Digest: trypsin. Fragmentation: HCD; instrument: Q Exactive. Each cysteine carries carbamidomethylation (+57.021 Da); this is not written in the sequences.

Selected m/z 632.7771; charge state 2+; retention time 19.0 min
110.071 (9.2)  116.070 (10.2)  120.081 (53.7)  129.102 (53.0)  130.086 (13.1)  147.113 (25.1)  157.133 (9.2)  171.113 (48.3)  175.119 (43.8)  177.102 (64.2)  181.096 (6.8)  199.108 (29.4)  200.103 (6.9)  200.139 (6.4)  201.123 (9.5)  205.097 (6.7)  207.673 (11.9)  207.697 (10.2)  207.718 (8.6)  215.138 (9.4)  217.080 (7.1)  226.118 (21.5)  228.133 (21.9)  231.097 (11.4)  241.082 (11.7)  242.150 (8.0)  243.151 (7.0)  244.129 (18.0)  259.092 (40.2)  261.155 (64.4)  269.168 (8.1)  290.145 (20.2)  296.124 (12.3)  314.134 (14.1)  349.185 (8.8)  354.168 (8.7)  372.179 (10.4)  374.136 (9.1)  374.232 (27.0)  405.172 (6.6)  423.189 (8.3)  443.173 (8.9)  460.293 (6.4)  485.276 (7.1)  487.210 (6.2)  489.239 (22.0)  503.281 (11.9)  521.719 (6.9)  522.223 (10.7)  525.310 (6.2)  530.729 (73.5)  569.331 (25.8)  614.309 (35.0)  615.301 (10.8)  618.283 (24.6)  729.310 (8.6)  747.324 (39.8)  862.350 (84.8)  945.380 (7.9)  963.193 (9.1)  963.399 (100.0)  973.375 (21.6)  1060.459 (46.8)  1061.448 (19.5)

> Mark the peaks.
* 963.399 = y8
* 862.350 = y7
* 530.729 = y9²⁺
* 177.102 = a2
* 120.081 = imm(F)
* 171.113 = internal-PT-CO
* 1060.459 = y9
* 175.119 = y1
* 259.092 = internal-EE
* 747.324 = y6
* 199.108 = internal-PT
* 618.283 = y5
* 489.239 = y4
* 314.134 = internal-PTD
* 296.124 = internal-PTD-H2O
* 241.082 = internal-EE-H2O
* 231.097 = internal-EE-CO
* 443.173 = internal-PTDE
* 729.310 = y6-H2O
* 945.380 = y8-H2O
* 217.080 = internal-TD
* 200.103 = internal-AQ
* 521.719 = y9-H2O²⁺
* 181.096 = internal-PT-H2O
* 205.097 = b2

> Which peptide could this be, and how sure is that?
GFPTDEEDAQR 0.99

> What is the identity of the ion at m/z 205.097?
The m/z 205.097 peak is b2, meaning the first 2 residues (GF), charge 1+.

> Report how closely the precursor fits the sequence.
The m/z should be 632.7757 in theory, so the error is +2.3 ppm.

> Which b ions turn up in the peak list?
b2.